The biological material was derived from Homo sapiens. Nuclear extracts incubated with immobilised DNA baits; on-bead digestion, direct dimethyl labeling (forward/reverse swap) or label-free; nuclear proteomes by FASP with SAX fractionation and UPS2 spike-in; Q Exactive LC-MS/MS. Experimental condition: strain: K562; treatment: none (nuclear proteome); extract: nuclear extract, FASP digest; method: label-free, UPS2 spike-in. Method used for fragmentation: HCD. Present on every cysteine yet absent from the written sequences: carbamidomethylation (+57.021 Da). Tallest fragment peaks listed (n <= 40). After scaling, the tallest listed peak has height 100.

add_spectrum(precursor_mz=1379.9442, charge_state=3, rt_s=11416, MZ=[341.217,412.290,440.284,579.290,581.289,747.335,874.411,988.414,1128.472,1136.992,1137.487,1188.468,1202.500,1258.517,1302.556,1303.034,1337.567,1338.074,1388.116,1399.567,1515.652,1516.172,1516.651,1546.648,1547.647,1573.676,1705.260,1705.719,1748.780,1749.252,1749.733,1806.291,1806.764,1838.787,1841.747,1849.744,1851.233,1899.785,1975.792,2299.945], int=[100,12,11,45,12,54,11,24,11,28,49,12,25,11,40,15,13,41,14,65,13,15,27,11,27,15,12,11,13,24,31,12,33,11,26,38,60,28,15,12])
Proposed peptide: VLQVSDSTYDEQVAAQMPTVHYEFPNGYNCDFGAER, fairly confident, 90%
PTMs: only the fixed ones; Elemental formula: C180H261N47O62S2; Mass error: -1.2 ppm; Matched intensity: 54%; Backbone bonds with an ion: 14 of 35; Source protein: Actin-like protein 6A (ACTL6A, O96019); Residues: 266-301; Species: Homo sapiens; Neutral mass: 4136.811 Da; Residues whose order the peaks leave open: V1-Q3, T8-D10, E11-V13, A14-Q16, P18-V20, H21-E23, P25-N26, G27-D31, F32-R36
Peak labels: 341.217: b3; 1399.567: y12; 1137.487: y19 2+ iso1; 579.290: y5; 1338.074: y23 2+ iso1; 1849.744: y32 2+; 1136.992: y19 2+; 1202.500: y20 2+; 988.414: y16 2+; 1975.792: y16; 1337.567: y23 2+; 1515.652: y26 2+; 1748.780: y30 2+; 1806.291: y31 2+; 1188.468: y10; 412.290: a4; 1705.260: y29 2+; 1546.648: y13; 1128.472: y19-NH3 2+; 440.284: b4